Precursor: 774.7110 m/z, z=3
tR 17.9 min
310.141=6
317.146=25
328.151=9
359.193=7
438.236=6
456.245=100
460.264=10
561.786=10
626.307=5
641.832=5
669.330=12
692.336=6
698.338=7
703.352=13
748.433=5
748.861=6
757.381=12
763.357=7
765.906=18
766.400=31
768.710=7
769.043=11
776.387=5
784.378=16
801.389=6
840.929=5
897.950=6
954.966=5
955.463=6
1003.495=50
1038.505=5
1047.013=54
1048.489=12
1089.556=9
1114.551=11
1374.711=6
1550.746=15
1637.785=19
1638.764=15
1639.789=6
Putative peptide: TQSPNNLASASHGANTAMIPPDK
Match confidence: 99%
PTMs: none
Molecular formula: C96H156N30O35S
Bonds covered: 11 of 22
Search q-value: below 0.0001
Measured neutral mass: 2321.111 Da
Fragment ions:
- PPD internal, 310.141
- b3, 317.146
- y3, 359.193
- y4-H2O, 438.236
- y4, 456.245
- y12++, 626.307
- y20+++, 669.330
- y21+++, 698.338
- y15++, 748.861
- precursor-H2O+++, 768.710
- precursor-NH3+++, 769.043
- y16++, 784.378
- y17++, 840.929
- y18++, 897.950
- y19++, 954.966
- y19++ isotope, 955.463
- y20++, 1003.495
- y21-NH3++, 1038.505
- y21++, 1047.013
- y11, 1114.551
- y16-NH3, 1550.746
Looks chimeric with: ALLEAIHPEDRER (2+), giving y3 460.264, b7 748.433, y6 801.389, b10 1089.556, b12 1374.711

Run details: The sample was obtained from Myxococcus xanthus DK 1622. Experimental condition: strain: DK1622 background; material: cells. Digestion enzyme: trypsin. Note that the data were acquired on Orbitrap Exploris 480 with HCD fragmentation.